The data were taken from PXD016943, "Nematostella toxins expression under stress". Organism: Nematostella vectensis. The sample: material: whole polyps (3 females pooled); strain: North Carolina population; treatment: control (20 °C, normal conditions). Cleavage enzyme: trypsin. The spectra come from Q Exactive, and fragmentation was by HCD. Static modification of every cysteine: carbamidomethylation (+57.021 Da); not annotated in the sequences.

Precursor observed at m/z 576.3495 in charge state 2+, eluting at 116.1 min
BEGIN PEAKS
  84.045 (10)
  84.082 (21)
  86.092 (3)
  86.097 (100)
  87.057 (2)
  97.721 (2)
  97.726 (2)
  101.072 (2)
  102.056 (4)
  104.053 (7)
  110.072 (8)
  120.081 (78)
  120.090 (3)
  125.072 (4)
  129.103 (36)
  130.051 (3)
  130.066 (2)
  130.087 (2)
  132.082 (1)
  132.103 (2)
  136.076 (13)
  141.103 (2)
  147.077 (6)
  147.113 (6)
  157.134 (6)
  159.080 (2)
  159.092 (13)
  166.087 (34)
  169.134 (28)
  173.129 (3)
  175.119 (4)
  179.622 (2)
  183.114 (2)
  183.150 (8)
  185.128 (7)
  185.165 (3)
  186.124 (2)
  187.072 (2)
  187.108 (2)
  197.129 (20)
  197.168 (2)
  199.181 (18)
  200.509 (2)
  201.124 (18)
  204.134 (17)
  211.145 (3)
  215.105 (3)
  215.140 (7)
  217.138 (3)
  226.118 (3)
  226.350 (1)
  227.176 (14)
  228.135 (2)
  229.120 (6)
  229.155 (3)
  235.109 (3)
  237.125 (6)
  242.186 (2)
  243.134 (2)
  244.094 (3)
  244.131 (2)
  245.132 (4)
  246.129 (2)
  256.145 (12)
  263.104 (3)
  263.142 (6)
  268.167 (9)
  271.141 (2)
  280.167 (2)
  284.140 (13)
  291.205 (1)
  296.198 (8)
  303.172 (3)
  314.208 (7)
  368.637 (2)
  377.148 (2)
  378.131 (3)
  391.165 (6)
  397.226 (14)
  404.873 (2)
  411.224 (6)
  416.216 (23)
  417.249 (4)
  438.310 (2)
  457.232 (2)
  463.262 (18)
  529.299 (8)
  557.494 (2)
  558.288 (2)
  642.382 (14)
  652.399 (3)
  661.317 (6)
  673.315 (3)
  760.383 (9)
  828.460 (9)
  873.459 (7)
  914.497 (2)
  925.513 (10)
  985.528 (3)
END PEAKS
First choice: ILPWLLPDGK
Confidence: near certain
Modifications: none
Share of listed intensity explained: 42%
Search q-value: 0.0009
Organism: Nematostella vectensis
Stretches of unproven order: P7-D8
Peak annotations: 84.082 = Imm-K-NH3; 86.097 = Imm-L/I; 129.103 = y1-H2O; 130.087 = y1-NH3; 147.113 = y1; 159.092 = Imm-W; 186.124 = y2-H2O; 187.108 = y2-NH3; 199.181 = a2; 204.134 = y2; 227.176 = b2; 256.145 = y5-H2O++; 397.226 = internal LPW; 416.216 = y4; 463.262 = y8++; 529.299 = y5; 642.382 = y6; 828.460 = y7; 925.513 = y8